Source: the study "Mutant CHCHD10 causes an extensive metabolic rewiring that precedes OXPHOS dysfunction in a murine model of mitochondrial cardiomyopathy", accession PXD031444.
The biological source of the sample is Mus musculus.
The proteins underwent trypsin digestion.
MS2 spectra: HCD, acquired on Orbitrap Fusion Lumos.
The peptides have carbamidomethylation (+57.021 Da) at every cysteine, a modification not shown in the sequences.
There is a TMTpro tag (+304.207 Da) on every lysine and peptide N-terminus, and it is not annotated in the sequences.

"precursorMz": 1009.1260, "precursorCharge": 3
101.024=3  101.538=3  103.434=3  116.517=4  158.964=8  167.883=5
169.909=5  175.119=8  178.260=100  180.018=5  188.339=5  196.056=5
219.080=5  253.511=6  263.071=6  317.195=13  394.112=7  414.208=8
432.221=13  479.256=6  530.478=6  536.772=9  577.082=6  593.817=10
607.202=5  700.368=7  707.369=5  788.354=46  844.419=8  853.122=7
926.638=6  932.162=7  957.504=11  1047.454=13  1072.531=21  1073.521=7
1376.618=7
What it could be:
1. M[Oxidation]FTSGIDLM[Oxidation]DMASELMQPSGDDAAR [50%]
2. M[Oxidation]FTSGIDLMDM[Oxidation]ASELMQPSGDDAAR [40%]
Protein: Delta(3,5)-Delta(2,4)-dienoyl-CoA isomerase, mitochondrial (Ech1, O35459) | Position in protein: 112-136 | Taxon: Mus musculus
Annotated peaks (top candidate): 175.119 [y1], 317.195 [y3], 394.112 [int. M[Oxidation]DM], 414.208 [y4-H2O], 432.221 [y4], 700.368 [b3], 788.354 [y8], 844.419 [b5], 957.504 [b6], 1047.454 [y10], 1072.531 [b7], 1376.618 [y13]